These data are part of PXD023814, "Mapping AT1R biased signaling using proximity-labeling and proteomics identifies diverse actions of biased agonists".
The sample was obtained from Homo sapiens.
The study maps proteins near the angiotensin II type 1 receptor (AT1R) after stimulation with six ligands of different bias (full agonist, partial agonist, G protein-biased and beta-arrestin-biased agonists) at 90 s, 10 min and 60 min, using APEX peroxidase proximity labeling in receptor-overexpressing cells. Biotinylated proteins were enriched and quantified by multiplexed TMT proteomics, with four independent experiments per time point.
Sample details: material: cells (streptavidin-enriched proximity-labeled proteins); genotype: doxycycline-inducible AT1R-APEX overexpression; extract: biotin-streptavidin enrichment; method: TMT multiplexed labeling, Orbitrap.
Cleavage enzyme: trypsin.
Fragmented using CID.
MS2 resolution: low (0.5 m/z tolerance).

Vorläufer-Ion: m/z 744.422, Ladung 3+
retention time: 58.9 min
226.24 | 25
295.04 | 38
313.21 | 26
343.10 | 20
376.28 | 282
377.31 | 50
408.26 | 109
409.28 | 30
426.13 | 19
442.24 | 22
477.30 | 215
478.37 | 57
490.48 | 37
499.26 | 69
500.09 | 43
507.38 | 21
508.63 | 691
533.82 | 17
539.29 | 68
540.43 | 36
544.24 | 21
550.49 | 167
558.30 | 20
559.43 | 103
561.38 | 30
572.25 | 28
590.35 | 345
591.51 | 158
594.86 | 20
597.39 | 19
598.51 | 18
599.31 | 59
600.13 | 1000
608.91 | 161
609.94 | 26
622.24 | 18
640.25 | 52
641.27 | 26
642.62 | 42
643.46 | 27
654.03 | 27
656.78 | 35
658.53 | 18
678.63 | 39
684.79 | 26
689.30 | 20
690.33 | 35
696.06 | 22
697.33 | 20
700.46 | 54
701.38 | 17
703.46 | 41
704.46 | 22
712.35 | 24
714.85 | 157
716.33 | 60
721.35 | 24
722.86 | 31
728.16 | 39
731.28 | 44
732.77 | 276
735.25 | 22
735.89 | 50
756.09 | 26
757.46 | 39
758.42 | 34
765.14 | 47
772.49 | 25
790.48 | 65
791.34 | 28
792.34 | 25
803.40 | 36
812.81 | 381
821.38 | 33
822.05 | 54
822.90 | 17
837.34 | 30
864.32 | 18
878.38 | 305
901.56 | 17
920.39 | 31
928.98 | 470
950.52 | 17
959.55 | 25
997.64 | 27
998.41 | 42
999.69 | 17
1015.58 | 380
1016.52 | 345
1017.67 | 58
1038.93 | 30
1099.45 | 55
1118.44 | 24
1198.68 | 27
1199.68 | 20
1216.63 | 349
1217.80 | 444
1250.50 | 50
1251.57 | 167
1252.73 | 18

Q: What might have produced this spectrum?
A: [TMT6plex]-AIEDVSGDTVPQSILTK[TMT6plex], probability 0.99

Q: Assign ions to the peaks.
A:
y1: 376.28
y2: 477.30
y3: 590.35
y4: 703.46
y5: 790.48
y7: 1015.58
b5: 757.46
b9++: 559.43
b10: 1216.63
b12++: 721.35
b14++: 821.38
b15++: 878.38
b16++: 928.98
y5-H2O: 772.49
y7-H2O: 997.64
b9-H2O++: 550.49
b8++ or y7++: 508.63
b10-H2O++ or y9-NH3++: 600.13
y1 M+1: 377.31
y2 M+1: 478.37
y3 M+1: 591.51
y4 M+1: 704.46
y5 M+1: 791.34

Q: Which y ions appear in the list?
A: y1, y2, y3, y4, y5 and y7.